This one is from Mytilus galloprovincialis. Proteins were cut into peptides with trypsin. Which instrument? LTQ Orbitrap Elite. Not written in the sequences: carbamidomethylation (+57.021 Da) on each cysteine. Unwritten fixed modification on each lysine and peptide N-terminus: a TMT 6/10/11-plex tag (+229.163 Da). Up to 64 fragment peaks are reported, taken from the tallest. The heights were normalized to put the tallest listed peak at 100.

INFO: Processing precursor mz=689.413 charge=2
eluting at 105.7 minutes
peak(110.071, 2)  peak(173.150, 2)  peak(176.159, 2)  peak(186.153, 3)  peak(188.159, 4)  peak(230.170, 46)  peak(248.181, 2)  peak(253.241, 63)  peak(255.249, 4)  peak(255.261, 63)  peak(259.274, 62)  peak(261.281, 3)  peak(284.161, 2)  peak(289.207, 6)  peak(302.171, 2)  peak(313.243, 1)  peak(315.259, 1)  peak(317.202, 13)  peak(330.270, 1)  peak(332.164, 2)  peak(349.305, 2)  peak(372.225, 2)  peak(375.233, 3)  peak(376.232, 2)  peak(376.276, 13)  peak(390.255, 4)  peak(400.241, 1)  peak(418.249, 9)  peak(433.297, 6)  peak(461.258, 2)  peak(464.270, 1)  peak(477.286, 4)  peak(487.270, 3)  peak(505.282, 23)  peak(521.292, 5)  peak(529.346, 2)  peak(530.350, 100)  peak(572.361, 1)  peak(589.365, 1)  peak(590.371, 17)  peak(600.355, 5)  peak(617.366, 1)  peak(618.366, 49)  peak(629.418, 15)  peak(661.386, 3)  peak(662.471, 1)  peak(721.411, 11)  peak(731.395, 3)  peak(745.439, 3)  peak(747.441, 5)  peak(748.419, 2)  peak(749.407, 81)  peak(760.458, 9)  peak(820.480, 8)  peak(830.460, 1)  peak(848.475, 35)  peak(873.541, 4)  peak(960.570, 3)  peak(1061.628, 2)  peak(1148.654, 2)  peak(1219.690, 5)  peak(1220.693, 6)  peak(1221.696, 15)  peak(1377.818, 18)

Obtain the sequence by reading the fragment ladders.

The precursor appears at m/z 689.413 with charge 2+; its neutral mass is 1376.811 Da.

In the y series, reading runs from the C-terminus and begins at water plus a proton (19.018):
y1 376.276: +357.258 = K(+229.16)
y2 433.297: +57.021 = G
y3 530.350: +97.053 = P
y4 629.418: +99.068 = V
y5 760.458: +131.040 = M
y6 873.541: +113.083 = L/I
y7 960.570: +87.029 = S
y8 1061.628: +101.058 = T
From the final y ion to the full peptide (MH+): 316.19 = S with the terminal +229.16

b series, N-terminal end first, starting from the mass of a proton (1.007):
b1 317.202: +316.195 = S with the terminal +229.16
b2 418.249: +101.047 = T
b3 505.282: +87.033 = S
b4 618.366: +113.084 = L/I
b5 749.407: +131.041 = M
b6 848.475: +99.068 = V
End of the b ladder to MH+ - H2O: 511.33 = an unassigned stretch

The sequence assigned to this spectrum is STSLMVPGK, and its computed mass is 1376.810 Da. These steps cannot tell L from I.

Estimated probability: 0.99
Fragment matches:
- cleaved tag, 230.170
- int. TSL-H2O, 284.161
- a1, 289.207
- int. TSL, 302.171
- b1, 317.202
- int. SLM, 332.164
- y1, 376.276
- a2, 390.255
- b2-H2O, 400.241
- b2, 418.249
- y2, 433.297
- a3, 477.286
- b3-H2O, 487.270
- b3, 505.282
- y3, 530.350
- a4, 590.371
- b4-H2O, 600.355
- b4, 618.366
- y4, 629.418
- a5, 721.411
- b5-H2O, 731.395
- b5, 749.407
- y5, 760.458
- a6, 820.480
- b6-H2O, 830.460
- b6, 848.475
- y6, 873.541
- y7, 960.570
- y8, 1061.628
- parent, 1377.818